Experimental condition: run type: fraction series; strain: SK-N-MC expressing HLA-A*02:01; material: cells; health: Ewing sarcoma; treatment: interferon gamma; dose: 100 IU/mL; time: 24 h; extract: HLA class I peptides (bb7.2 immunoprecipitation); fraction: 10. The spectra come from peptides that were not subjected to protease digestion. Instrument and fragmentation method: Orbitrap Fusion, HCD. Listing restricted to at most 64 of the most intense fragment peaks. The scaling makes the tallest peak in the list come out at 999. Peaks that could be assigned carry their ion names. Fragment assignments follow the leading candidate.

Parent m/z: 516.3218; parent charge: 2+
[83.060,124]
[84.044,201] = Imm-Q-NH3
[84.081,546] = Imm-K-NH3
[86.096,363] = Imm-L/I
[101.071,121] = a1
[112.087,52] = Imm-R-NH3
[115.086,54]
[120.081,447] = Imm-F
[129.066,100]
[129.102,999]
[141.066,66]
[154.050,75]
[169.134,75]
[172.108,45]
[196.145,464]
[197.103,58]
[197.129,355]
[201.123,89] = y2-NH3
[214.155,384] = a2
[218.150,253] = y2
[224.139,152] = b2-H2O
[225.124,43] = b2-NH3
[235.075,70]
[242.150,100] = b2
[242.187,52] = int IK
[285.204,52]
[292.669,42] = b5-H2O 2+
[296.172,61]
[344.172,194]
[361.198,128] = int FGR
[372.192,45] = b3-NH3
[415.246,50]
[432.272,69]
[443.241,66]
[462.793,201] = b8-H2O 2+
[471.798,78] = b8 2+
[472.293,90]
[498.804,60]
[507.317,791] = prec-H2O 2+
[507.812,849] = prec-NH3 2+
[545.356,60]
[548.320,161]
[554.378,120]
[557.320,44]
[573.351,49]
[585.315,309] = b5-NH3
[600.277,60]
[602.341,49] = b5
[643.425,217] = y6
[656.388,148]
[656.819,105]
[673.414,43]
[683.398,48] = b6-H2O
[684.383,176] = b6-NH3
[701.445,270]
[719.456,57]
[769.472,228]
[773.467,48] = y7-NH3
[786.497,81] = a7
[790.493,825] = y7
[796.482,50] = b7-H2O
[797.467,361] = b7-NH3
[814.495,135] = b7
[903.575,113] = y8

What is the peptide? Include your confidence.
QLFGRVIKA
Reliability: 99%
Other contenders: -

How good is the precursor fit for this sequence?
Theoretical m/z 516.3217; mass error +0.3 ppm.

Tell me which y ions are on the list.
y2, y6, y7 and y8.

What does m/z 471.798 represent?
It is b8 2+ at m/z 471.798: the first 8 residues (QLFGRVIK), charge 2+.

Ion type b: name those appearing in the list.
b2, b5, b7 and b8.